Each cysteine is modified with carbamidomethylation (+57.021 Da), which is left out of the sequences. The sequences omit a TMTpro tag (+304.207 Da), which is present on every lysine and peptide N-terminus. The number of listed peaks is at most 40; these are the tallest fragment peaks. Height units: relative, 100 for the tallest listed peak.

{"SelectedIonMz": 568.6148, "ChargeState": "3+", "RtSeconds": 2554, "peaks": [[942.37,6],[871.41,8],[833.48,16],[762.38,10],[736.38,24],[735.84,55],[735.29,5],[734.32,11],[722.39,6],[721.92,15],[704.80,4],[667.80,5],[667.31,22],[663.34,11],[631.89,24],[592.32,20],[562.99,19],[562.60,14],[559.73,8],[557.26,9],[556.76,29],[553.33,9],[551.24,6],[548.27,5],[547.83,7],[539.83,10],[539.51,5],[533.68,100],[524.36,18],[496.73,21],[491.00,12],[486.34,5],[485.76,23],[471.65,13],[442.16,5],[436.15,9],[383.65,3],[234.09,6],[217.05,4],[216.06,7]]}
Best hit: TADAVAHYEAHQS
Certainty: 99%
Chemical formula: C67[13C]7H111N19[15N]2O25 | Intensity explained: 72% | From protein: Putative DNA-binding protein (KY5_4075c, A0A291QCA2) | Residues: 170-182 | Species: Streptomyces formicae | Precursor neutral mass: 1702.823 Da
Ions assigned: 533.68 = b12^3, 735.84 = b11^2, 556.76 = y10^2, 631.89 = b9^2, 485.76 = b7^2, 667.31 = b10^2, 592.32 = b3, 562.99 = parent-H2O^3, 833.48 = b6, 471.65 = y8^2, 491.00 = b11^3, 663.34 = b4, 734.32 = y6, 762.38 = b5, 553.33 = y5-H2O, 436.15 = y7^2, 871.41 = y7, 547.83 = y10-H2O^2, 216.06 = y2-H2O, 942.37 = y8, 234.09 = y2, 735.29 = y6 13C, 442.16 = y4

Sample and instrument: Sample from Streptomyces formicae. Conditions of this sample: material: whole-cell biomass; medium: SFM agar; time: 5 days growth. Digestion was done with trypsin. Acquisition details: instrument Orbitrap Eclipse, fragmentation CID. Fragment masses are of low resolution, good to about 0.5 m/z.